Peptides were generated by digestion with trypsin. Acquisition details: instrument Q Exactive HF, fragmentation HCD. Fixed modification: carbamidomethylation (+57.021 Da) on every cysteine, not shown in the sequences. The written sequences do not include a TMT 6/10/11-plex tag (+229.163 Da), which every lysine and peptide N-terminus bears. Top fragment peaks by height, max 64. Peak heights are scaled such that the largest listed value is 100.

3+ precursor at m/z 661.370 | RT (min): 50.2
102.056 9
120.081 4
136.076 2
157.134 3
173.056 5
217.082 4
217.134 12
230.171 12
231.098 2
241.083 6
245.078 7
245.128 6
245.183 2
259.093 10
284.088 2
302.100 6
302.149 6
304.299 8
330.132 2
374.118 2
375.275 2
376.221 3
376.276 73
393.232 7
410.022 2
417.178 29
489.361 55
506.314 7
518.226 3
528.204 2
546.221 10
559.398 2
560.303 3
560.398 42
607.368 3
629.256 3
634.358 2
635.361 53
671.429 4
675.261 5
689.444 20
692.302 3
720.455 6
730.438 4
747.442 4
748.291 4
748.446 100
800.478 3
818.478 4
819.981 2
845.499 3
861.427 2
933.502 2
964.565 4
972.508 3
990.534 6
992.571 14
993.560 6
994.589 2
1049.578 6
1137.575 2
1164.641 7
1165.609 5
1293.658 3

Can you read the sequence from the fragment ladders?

A precursor at m/z 661.370 with charge 3+ means a neutral mass of 1981.088 Da.

In the y series, reading runs from the C-terminus and begins at water plus a proton (19.018):
y1 376.276: +357.258 = K(+229.16)
y2 489.361: +113.085 = L/I
y3 560.398: +71.037 = A
y4 689.444: +129.046 = E
y5 818.478: +129.034 = E
y6 933.502: +115.024 = D
y7 990.534: +57.032 = G
What is left from the last y ion to MH+: 991.56 = a stretch of undetermined residues

b series | from N-terminus | start H+ (1.007):
b1 393.232: +392.225 = Y with the terminal +229.16
b2 506.314: +113.082 = L/I
b3 635.361: +129.047 = E
b4 748.446: +113.085 = L/I
b5 845.499: +97.053 = P
b6 992.571: +147.072 = F
b7 1049.578: +57.007 = G
b9 1293.658: +244.080 = a gap (could be D + E, or M(+15.99) + P, in either order)

The peptide comes out as YIELPFGDEEALK, calculated mass 1981.081 Da. The ladders do not distinguish L from I.

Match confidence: 0.99
Matched peaks: 376.276 [y1 +K]; 489.361 [y2 +L]; 245.183 [y2²⁺]; 560.398 [y3 +A]; 689.444 [y4 +E]; 818.478 [y5 +E]; 933.502 [y6 +D]; 990.534 [y7 +G]; 393.232 [b1 +Y]; 506.314 [b2 +I]; 635.361 [b3 +E]; 748.446 [b4 +L]; 845.499 [b5 +P]; 992.571 [b6 +F]; 1049.578 [b7 +G]; 1293.658 [b9 +DE]; 671.429 [y4-H2O]; 800.478 [y5-H2O]; 560.303 [y8-H2O²⁺]; 730.438 [b4-H2O]; 607.368 [a3]; 720.455 [a4]; 964.565 [a6]; 173.056 [int. GD]; 217.082 [int. DE-CO]; 217.134 [int. PF-CO]; 231.098 [int. EE-CO]; 241.083 [int. EE-H2O]; 245.078 [int. DE]; 245.128 [int. PF]; 259.093 [int. EE]; 284.088 [int. GDE-H2O]; 302.100 [int. GDE]; 302.149 [int. PFG]; 330.132 [int. EEA]; 374.118 [int. DEE]; 417.178 [int. PFGD]; 546.221 [int. PFGDE]; 675.261 [int. PFGDEE]; 102.056 [imm E]; 120.081 [imm F]; 136.076 [imm Y]; 230.171 [tag ion]